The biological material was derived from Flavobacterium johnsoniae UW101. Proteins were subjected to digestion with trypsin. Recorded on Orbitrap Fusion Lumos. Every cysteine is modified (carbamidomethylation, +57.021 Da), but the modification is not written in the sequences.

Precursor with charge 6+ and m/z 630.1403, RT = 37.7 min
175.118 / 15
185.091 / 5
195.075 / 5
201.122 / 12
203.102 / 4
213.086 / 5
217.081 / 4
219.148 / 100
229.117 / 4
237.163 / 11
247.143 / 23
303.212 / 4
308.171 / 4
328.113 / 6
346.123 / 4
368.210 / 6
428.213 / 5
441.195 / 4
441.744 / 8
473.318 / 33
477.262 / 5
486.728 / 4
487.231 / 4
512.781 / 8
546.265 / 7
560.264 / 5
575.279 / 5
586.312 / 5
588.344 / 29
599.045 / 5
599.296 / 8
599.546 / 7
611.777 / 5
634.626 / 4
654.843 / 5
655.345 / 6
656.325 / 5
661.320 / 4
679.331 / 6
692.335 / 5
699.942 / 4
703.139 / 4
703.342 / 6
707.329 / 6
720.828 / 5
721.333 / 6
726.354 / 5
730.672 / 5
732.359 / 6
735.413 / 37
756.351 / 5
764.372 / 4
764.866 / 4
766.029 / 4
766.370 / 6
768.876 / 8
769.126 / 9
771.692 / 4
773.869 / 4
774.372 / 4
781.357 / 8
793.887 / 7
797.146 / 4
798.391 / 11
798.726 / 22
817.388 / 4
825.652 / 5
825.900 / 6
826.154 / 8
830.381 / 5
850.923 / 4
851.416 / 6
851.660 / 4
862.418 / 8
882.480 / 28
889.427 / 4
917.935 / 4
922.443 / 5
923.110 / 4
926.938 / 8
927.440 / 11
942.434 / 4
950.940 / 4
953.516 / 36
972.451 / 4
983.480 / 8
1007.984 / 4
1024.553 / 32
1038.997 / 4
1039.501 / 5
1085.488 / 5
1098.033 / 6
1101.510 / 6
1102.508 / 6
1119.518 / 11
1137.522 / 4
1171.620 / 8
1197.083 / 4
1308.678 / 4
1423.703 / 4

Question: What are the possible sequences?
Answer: FVETDLGLHHSFPTTQIEHYDHFAAFFDGLKR
Confidence: confident

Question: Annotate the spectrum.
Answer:
- y1+, 175.118
- TT-H2O internal, 185.091
- VE-CO internal, 201.122
- TT internal, 203.102
- TD internal, 217.081
- a2+, 219.148
- VE internal, 229.117
- y4++, 237.163
- b2+, 247.143
- y2+, 303.212
- GLH internal, 308.171
- ETD-H2O internal, 328.113
- ETD internal, 346.123
- y6++, 368.210
- PTTQ internal, 428.213
- y7++, 441.744
- y4+, 473.318
- y8++, 477.262
- y9++, 512.781
- y10++, 586.312
- y5+, 588.344
- y11++, 654.843
- y11++ 13C, 655.345
- b12++, 692.335
- y18+++, 732.359
- y6+, 735.413
- y13++, 793.887
- y20+++, 798.391
- y20+++ 13C, 798.726
- y14++, 862.418
- y7+, 882.480
- y15-H2O++, 917.935
- y15++, 926.938
- y15++ 13C, 927.440
- y8+, 953.516
- y16++, 983.480
- y9+, 1024.553
- y17-NH3++, 1038.997
- y17-NH3++ 13C, 1039.501
- y18++, 1098.033
- y10+, 1171.620
- y20++, 1197.083
- y11+, 1308.678
- y12+, 1423.703

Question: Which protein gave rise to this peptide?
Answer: Adenylosuccinate lyase (Fjoh_5015, A5F9V7), residues 232 to 263.

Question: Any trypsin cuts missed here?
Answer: Missed cleavages: 1; C-terminal to K31.

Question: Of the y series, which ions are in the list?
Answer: y1, y2, y4, y5, y6, y7, y8, y9, y10, y11, y12, y13, y14, y15, y16, y18 and y20.